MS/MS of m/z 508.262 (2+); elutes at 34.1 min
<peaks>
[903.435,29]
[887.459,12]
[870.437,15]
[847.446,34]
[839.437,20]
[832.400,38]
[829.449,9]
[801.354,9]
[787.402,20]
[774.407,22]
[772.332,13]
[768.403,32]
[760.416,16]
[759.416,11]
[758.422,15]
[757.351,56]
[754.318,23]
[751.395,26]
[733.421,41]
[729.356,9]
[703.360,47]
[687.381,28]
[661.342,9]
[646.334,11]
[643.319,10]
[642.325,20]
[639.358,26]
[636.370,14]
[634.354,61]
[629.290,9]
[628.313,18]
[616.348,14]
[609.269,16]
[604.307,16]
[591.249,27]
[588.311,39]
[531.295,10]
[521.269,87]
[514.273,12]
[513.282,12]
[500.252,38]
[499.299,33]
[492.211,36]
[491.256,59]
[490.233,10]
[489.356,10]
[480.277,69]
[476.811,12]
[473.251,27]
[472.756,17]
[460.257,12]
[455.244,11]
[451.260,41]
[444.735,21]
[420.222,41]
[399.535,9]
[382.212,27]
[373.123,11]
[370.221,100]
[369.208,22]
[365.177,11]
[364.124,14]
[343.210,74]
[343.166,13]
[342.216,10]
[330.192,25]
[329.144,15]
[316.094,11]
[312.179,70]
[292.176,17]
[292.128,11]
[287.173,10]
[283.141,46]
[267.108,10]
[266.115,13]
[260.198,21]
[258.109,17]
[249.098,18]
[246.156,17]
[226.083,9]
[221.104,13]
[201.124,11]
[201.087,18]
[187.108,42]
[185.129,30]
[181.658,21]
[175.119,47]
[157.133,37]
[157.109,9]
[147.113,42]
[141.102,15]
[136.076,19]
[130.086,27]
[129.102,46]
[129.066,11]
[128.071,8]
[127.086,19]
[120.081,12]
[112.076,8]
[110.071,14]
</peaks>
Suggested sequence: AGEAVQDVAR (90%)
Modifications: none; Monoisotopic mass: 1014.5094 Da; Residues the ladder does not order: A1-G2, D7-V8
Annotation: 129.066 [b2], 157.109 [y1-H2O], 175.119 [y1], 246.156 [y2], 258.109 [b3], 329.144 [b4], 460.257 [y4], 588.311 [y5], 687.381 [y6], 758.422 [y7], 870.437 [y8-NH3], 887.459 [y8]

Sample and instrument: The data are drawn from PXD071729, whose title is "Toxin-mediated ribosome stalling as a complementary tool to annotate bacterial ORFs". In terms of species, the sample is from Mycobacterium tuberculosis H37Rv. Proteins were subjected to digestion with trypsin. The mass spectrometer used for acquisition was Orbitrap Eclipse.